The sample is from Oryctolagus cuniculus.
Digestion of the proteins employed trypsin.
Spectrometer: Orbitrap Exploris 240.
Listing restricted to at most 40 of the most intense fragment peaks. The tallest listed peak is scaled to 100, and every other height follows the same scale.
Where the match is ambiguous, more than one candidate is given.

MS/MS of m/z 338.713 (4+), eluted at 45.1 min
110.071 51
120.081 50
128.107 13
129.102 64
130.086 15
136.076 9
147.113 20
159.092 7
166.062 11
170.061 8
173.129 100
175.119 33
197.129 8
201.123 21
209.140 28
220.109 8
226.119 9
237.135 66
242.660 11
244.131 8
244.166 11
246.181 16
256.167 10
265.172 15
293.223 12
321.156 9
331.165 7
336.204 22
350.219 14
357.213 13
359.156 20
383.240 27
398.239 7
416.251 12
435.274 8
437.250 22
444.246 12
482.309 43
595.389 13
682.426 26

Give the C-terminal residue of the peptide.
The residue is lysine (K).

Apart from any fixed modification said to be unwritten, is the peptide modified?
No modification to report.

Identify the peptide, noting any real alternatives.
LKDSILSIVHVK (0.99)

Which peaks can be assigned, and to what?
110.071 -> immonium H, 129.102 -> y1-H2O, 130.086 -> y1-NH3, 147.113 -> y1, 246.181 -> y2, 336.204 -> internal VHV, 350.219 -> internal IVH, 357.213 -> b3, 383.240 -> y3, 416.251 -> a4, 437.250 -> internal SIVH, 444.246 -> b4, 482.309 -> y4, 595.389 -> y5, 682.426 -> y6

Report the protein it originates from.
Sperm associated antigen 9 (SPAG9, G1SE51), residues 814 to 825.

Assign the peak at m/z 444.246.
m/z 444.246 = b4; the first 4 residues (LKDS), charge 1+.

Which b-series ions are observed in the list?
b3 and b4.

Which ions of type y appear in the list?
y1, y2, y3, y4, y5 and y6.